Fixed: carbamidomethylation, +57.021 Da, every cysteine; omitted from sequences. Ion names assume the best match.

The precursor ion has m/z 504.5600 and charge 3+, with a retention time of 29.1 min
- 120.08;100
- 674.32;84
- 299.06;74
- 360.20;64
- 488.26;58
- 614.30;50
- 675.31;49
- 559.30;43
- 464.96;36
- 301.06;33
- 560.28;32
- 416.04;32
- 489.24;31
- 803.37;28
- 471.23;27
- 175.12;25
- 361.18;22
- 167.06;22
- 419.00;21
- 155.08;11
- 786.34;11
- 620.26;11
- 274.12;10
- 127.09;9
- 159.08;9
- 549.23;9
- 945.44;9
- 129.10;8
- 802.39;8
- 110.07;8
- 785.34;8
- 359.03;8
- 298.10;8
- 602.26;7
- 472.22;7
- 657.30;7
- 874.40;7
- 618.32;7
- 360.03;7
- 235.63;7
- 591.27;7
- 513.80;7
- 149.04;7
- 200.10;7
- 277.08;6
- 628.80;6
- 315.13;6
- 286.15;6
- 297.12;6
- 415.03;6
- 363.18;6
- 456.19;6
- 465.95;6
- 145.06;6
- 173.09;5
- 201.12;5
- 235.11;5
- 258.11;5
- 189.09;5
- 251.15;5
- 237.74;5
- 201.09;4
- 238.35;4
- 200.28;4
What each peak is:
| m/z | ion |
|---|---|
| 175.12 | y(1) |
| 360.20 | y(3) |
| 489.24 | y(4) |
| 560.28 | y(5) |
| 675.31 | y(6) |
| 803.37 | y(7) |
| 874.40 | y(8) |
| 945.44 | y(9) |
| 145.06 | b(2) |
| 286.15 | y(2)-NH3 |
| 471.23 | y(4)-H2O |
| 472.22 | y(4)-NH3 |
| 657.30 | y(6)-H2O |
| 785.34 | y(7)-H2O |
| 786.34 | y(7)-NH3 |
| 602.26 | y(12)-NH3++ |
| 274.12 | b(3)-H2O |
| 549.23 | b(6)-H2O |
| 620.26 | b(7)-H2O |
| 258.11 | int. AQ(deam)G |
| 315.13 | int. AQD |
| 120.08 | immonium F |
Sequence: GSFSSTAAQDAQ(deam)GQR
Estimated confidence: low
Other contenders: GSFSSTAAQDAQGQ(deam)R - very low; GSFSSTAAQ(deam)DAQGQR - very low
Species: Homo sapiens | Observed mass: 1510.658 Da

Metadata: Sample from Homo sapiens. Cleavage enzyme: trypsin. Fragmentation was done with HCD.